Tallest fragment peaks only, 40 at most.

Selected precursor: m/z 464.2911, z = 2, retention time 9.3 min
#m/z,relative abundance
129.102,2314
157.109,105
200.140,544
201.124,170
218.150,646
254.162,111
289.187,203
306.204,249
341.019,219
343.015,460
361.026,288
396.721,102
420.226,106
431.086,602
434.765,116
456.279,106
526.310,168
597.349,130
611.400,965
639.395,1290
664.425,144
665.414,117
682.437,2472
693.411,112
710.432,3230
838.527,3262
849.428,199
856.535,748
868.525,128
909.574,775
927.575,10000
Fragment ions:
218.150  y(2)
289.187  y(3)
254.162  b(2)
526.310  b(5)
639.395  b(6)
710.432  b(7)
838.527  b(8)
200.140  y(2)-H2O
201.124  y(2)-NH3
693.411  b(7)-NH3
611.400  a(6)
682.437  a(7)
927.575  p
Rank 1: RPKSGIAKA (99%)
PTMs: none; Chemical formula: C40H74N14O11; Mass error: +1.6 ppm; Matched intensity: 77%; From protein: Chromodomain-helicase-DNA-binding protein 9 (CHD9, Q3L8U1); Location: 2633-2641; Protein's organism: Homo sapiens; Observed mass: 926.568 Da

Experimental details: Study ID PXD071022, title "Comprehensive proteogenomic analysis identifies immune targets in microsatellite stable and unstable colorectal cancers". Source species: Homo sapiens. Sample conditions: material: primary tumor tissue (large intestine); clinical group: mucinous adenocarcinoma; extract: HLA class I peptides (W6/32 immunoprecipitation). These are peptides measured without any protease digest. Mass spectrometer used: Orbitrap Ascend.